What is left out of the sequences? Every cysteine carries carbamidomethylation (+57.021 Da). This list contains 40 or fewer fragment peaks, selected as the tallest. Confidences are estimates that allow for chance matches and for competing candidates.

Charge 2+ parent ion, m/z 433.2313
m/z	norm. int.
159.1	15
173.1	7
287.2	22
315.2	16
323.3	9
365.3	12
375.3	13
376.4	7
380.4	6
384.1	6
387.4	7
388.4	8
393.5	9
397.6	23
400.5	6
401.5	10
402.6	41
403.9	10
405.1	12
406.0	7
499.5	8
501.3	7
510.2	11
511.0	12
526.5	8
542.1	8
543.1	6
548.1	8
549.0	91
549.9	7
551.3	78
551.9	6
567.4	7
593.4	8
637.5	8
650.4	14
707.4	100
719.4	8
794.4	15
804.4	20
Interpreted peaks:
  365.3 y3+
  551.3 y4+
  650.4 y5+
  707.4 y6+
  794.4 y7+
  315.2 b4+
  501.3 b5+
  719.4 b7+
  287.2 a4+
Matches:
  ASGVWFAK [99%]
Error: -1.5 ppm

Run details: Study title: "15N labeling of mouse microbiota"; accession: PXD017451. Conditions of this sample: organism: Mus musculus gut microbiota; material: stool; treatment: 15N-labelled diet; mixture: labelled sample plus unlabelled day 0 reference. Peptides were generated by digestion with trypsin. Peptides were fragmented with CID and the spectra were recorded on LTQ Orbitrap Elite. Fragment masses are of low resolution, good to about 0.5 m/z.